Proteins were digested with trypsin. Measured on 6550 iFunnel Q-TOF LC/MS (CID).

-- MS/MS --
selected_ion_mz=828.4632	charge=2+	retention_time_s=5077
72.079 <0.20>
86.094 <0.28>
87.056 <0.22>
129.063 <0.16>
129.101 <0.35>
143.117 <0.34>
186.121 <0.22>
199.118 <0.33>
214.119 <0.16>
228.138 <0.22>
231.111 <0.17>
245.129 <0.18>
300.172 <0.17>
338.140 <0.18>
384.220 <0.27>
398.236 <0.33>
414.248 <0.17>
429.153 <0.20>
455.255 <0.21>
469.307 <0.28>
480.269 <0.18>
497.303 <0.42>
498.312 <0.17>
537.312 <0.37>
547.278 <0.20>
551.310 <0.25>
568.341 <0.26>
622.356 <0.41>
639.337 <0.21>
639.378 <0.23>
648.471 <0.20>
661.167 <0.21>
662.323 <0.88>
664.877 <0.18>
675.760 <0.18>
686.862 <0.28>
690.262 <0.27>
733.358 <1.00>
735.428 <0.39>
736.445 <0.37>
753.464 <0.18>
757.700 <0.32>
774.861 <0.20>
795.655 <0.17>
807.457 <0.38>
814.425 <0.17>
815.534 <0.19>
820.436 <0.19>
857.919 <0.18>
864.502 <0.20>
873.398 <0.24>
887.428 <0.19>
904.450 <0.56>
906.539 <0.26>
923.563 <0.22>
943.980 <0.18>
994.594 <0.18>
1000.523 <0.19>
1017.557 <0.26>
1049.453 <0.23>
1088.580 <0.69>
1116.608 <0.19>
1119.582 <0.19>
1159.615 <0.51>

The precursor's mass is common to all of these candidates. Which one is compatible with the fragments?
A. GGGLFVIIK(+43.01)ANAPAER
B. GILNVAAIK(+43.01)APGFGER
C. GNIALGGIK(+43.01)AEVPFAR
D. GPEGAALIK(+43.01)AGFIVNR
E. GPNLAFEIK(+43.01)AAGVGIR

Result: B, GILNVAAIK(+43.01)APGFGER. Compare the matched b and y ions: 0 for A, 13 for B, 1 for C, 0 for D and 0 for E.

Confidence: 90%
Annotation: 662.323 is y6, 733.358 is y7, 904.450 is y8, 1017.557 is y9, 1088.580 is y10, 1159.615 is y11, 686.862 is y13 2+, 398.236 is b4, 497.303 is b5, 568.341 is b6, 639.378 is b7, 923.563 is b9, 994.594 is b10, 887.428 is y8-NH3, 1000.523 is y9-NH3, 551.310 is b6-NH3, 622.356 is b7-NH3, 735.428 is b8-NH3, 906.539 is b9-NH3, 143.117 is a2, 469.307 is a5, 186.121 is internal-NV-CO, 214.119 is internal-NV, 72.079 is immonium V, 86.094 is immonium L/I, 87.056 is immonium N